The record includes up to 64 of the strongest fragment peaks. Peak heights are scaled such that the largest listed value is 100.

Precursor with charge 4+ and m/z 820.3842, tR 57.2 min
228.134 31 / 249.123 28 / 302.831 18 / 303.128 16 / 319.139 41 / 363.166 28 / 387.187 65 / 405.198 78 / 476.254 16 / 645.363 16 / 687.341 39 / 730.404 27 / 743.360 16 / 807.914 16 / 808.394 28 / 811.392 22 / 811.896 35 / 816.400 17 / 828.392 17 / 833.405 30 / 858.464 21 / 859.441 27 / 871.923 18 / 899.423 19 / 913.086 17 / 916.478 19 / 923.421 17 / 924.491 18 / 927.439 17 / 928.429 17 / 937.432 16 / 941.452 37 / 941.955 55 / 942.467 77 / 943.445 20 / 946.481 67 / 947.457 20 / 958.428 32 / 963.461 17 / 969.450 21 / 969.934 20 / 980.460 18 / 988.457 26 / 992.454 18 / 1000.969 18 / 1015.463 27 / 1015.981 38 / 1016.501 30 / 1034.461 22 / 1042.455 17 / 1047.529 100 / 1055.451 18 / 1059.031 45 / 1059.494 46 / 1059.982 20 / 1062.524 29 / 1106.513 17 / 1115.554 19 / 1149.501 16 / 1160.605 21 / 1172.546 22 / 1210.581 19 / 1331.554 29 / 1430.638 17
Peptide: SAGSPSSDQDEKQLGQDESTAITSEQNDILK
Assignment confidence: 0.60
Could also be: something unlisted, probability 0.40
What each peak is:
  1047.529 y9
  946.481 y8
  730.404 y6
  859.441 y7
  1160.605 y10
  1430.638 b14
  303.128 b4

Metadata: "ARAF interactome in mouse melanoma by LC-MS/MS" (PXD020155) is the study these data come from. The specimen is from Mus musculus. Sample details: strain: NRAS-mutated mouse melanoma cells; material: cultured melanoma cells; medium: HAM F-12 with 10% fetal bovine serum; extract: anti-ARAF immunoprecipitation, on-bead tryptic digest. Proteins were subjected to digestion with trypsin. Spectra were recorded on Q Exactive HF-X using HCD fragmentation.